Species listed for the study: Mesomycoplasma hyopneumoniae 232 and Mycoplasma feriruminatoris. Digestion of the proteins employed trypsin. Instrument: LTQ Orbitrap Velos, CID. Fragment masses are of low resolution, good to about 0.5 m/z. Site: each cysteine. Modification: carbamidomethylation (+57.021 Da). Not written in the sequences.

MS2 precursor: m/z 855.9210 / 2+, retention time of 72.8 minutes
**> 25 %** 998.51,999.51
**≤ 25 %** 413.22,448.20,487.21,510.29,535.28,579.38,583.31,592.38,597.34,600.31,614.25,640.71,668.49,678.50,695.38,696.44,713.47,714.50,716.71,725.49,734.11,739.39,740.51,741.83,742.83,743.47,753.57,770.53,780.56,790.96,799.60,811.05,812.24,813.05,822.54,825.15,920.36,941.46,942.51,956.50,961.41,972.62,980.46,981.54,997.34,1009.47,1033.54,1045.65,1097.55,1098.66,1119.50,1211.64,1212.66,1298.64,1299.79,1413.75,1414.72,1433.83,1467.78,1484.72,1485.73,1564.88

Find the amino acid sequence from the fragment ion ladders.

For the precursor at m/z 855.9210 in charge state 2+, the neutral mass is 1709.827 Da.

The y ladder begins at 19.018 (water plus a proton) and is read from the C-terminus:
y(n) 448.20: +429.18 = a stretch that the mass alone does not identify
y(n) 535.28: +87.08 = S
y(n) 592.38: +57.10 = G
y(n) 739.39: +147.01 = F
y(n) 941.46: +202.07 = perhaps A + M, or D + S, or T + T (order unknown)
y(n) 998.51: +57.05 = G
y(n) 1097.55: +99.04 = V
y(n) 1211.64: +114.09 = N
y(n) 1298.64: +87.00 = S
y(n) 1413.75: +115.11 = D
y(n) 1484.72: +70.97 = A
What remains between the final y ion and the whole peptide (MH+)? 226.11 = perhaps E + P, or L/I + L/I (order unknown)

b series, read from the N-terminus, beginning at a proton (1.007):
b(n) 413.22: +412.21 = a stretch that the mass alone does not identify
b(n) 614.25: +201.03 = perhaps N + S (order unknown)
b(n) 713.47: +99.22 = V
b(n) 770.53: +57.06 = G
b(n) 972.62: +202.09 = perhaps A + M, or D + S, or T + T (order unknown)
b(n) 1119.50: +146.88 = F
b(n) 1433.83: +314.33 = perhaps K/Q + W (order unknown)
b(n) 1564.88: +131.05 = M
End of the b ladder to MH+ - H2O: 127.94 = K/Q

b 1433.83 plus y 448.20 differs from the neutral mass plus two protons by 170.19 = perhaps A + V, or G + L/I (order unknown)

That gives {226.11}ADSNVG{202.09}FGS{170.19}M(K/Q); these steps do not settle the rest.

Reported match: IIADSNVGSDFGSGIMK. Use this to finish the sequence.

226.11 = II (calculated 226.168)
202.09 = SD (calculated 202.059)
170.19 = GI (calculated 170.106)
Total: 1709.829 Da calculated, 1709.827 Da from the precursor.

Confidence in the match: 99%
Assignments:
413.22	b4
448.20	y4
535.28	y5
592.38	y6
597.34	b6-NH3
614.25	b6
695.38	b7-H2O
696.44	b7-NH3
713.47	b7
714.50	b7 13C
739.39	y7
740.51	y7 13C
742.83	y15++
770.53	b8
799.60	y16++
941.46	y9
942.51	y9 13C
972.62	b10
980.46	y10-H2O
998.51	y10
999.51	y10 13C
1097.55	y11
1098.66	y11 13C
1119.50	b11
1211.64	y12
1212.66	y12 13C
1298.64	y13
1299.79	y13 13C
1413.75	y14
1414.72	y14 13C
1433.83	b15
1467.78	y15-NH3
1484.72	y15
1485.73	y15 13C
1564.88	b16